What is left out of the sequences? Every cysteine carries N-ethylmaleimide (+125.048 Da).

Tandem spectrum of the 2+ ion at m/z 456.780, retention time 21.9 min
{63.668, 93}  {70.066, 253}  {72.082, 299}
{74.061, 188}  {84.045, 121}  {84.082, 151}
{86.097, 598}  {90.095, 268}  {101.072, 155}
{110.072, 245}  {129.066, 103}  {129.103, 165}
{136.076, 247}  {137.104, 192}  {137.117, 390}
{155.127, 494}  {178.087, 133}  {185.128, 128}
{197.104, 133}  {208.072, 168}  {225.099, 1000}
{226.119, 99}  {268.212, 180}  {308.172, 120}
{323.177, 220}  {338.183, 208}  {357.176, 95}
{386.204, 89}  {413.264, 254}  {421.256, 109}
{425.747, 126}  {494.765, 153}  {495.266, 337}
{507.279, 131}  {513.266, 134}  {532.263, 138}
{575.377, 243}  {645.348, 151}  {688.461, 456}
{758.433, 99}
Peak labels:
225.10,b2
86.10,L/I immonium
155.13,y1
688.46,y6
137.12,y1-H2O
413.26,y7++
110.07,H immonium
575.38,y5
323.18,b6++
338.18,b3
268.21,y2
645.35,b6
532.26,b5
197.10,a2
308.17,internal-HLG
421.26,internal-LGHL
758.43,b7
Hits:
1. SHLGHLLK[Label:13C(6)15N(2)] (confidence 0.99)
Chemical formula: C35[13C]6H69N11[15N]2O10 | Share of listed intensity explained: 57% | Cleavages seen: 6 of 7 | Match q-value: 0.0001 | Protein: 60S ribosomal export protein NMD3 (Nmd3, Q9UB80) | Location: 375-382 | Neutral mass: 911.545 Da

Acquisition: The biological source of the sample is Drosophila melanogaster. Sample conditions: strain: S2R+; material: cells; silac mix: Hakai knockdown (heavy) vs lacZ control knockdown (light), forward. Digestion was done with trypsin. Note that the data were acquired on Q Exactive Plus with HCD fragmentation.